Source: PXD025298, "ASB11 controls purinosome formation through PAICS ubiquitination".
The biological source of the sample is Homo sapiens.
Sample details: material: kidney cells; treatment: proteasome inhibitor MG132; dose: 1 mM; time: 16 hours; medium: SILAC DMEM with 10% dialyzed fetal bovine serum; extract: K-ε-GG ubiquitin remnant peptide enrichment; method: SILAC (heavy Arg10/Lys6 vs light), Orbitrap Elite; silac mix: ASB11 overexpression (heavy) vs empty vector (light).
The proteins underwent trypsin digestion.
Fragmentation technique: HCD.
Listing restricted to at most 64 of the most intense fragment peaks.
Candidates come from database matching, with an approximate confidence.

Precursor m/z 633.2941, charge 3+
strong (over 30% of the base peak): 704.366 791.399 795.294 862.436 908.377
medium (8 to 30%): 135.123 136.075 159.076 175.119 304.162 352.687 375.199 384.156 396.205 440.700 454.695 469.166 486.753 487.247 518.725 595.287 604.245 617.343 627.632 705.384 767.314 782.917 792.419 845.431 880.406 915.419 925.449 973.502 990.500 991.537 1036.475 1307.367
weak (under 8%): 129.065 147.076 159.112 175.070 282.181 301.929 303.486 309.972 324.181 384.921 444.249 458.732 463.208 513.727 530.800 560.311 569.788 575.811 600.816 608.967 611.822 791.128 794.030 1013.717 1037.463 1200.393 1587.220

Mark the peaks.
b6 795.294; y7 862.436; y6 791.399; b7 908.377; y5 704.366; y3 375.199; b4 469.166; y8 990.500; y4 617.343; imm Y 136.075; y6^2+ 396.205; y1 175.119; y2 304.162; b8^2+ 518.725; b7^2+ 454.695; internal AS 159.076; y5^2+ 352.687; internal SS-28 147.076; internal SS 175.070

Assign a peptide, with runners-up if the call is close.
DDTHYYIQASSK[GG]AER (firm)

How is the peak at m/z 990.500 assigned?
Peak m/z 990.500 -> y8: the last 8 residues (QASSKAER), charge 1+.

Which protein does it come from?
Pleckstrin-2 (PLEK2, Q9NYT0), residues 328 to 342.

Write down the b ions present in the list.
b4, b6, b7 and b8.